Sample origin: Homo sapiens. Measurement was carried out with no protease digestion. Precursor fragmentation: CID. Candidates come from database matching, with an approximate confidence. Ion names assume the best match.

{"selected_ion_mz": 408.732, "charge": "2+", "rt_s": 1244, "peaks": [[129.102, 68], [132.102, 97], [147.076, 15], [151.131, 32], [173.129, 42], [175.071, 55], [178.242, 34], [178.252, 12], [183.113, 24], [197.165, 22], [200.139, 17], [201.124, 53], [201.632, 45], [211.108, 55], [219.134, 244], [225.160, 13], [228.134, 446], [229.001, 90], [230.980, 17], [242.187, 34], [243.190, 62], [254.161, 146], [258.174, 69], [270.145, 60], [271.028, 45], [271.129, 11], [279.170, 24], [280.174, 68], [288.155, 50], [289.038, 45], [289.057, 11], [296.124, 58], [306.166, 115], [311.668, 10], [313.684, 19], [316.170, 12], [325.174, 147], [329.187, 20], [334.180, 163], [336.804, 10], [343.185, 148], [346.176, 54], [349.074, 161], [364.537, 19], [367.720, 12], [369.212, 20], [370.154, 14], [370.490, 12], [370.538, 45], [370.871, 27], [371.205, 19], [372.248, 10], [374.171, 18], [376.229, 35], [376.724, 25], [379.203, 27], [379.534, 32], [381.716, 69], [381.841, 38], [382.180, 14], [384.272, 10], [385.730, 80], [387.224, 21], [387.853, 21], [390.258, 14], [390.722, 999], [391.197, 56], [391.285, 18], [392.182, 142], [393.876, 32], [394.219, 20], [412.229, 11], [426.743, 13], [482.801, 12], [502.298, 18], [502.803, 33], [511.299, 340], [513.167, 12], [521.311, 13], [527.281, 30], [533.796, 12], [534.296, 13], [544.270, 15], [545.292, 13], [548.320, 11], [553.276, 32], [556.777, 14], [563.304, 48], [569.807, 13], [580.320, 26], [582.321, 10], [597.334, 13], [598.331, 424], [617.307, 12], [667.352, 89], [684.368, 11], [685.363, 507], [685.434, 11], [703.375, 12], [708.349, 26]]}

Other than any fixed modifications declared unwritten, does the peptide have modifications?
No, nothing to report.

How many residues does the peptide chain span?
8 residues.

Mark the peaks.
132.102: y1+; 219.134: y2+; 306.166: y3+; 563.304: y6+; 254.161: b2+; 412.229: b4+; 511.299: b5+; 598.331: b6+; 685.363: b7+; 343.185: b7++; 201.124: y2-H2O+; 288.155: y3-H2O+; 387.224: y4-H2O+; 545.292: y6-H2O+; 394.219: b4-H2O+; 580.320: b6-H2O+; 667.352: b7-H2O+; 334.180: b7-H2O++

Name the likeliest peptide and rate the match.
RPGTVSSL (98%)

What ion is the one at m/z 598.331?
The annotation at m/z 598.331 is b6+, which stands for the first 6 residues (RPGTVS), charge 1+.

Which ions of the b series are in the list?
b2, b4, b5, b6 and b7.